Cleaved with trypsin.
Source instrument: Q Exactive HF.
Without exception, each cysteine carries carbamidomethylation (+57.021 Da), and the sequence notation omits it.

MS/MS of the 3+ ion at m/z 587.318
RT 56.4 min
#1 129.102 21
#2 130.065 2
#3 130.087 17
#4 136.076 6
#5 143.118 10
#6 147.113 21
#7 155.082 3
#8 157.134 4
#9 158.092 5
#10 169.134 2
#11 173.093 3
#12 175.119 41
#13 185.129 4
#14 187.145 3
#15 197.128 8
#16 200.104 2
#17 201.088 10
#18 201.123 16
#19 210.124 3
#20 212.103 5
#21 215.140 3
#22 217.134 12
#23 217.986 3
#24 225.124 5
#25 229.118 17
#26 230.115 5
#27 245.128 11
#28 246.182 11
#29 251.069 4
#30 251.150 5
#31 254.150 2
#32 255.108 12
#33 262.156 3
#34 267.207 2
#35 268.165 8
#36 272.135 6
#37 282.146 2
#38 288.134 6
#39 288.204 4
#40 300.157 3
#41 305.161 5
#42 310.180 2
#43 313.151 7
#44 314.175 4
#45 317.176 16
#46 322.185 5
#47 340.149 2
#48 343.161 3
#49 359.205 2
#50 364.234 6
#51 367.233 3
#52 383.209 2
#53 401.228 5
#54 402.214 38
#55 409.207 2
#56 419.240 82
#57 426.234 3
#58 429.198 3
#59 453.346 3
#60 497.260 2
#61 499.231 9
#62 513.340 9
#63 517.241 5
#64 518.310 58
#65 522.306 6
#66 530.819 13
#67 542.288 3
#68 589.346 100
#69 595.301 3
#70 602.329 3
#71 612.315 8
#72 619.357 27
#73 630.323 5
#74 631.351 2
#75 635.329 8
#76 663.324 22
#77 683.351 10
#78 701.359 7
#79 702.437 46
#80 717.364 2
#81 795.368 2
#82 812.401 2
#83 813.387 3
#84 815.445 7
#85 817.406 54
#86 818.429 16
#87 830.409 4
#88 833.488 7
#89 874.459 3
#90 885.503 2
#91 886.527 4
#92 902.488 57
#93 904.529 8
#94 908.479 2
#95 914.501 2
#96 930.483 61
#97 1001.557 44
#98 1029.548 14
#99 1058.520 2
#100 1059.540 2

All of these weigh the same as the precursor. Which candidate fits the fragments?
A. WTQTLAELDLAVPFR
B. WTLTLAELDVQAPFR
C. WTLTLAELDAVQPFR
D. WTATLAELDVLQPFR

A.

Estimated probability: 0.98
Identified fragments: y1-NH3 at 158.092, y1 at 175.119, y3++ at 210.124, internal AVP at 268.165, b2 at 288.134, internal DLA at 300.157, y2-NH3 at 305.161, y2 at 322.185, y3-H2O at 401.228, y3-NH3 at 402.214, y3 at 419.240, internal AELD at 429.198, b4-H2O at 499.231, b4 at 517.241, y4 at 518.310, y5 at 589.346, a5 at 602.329, b5-H2O at 612.315, b5 at 630.323, b6-H2O at 683.351, b6 at 701.359, y6 at 702.437, b7-H2O at 812.401, b7-NH3 at 813.387, b7 at 830.409, b9 at 1058.520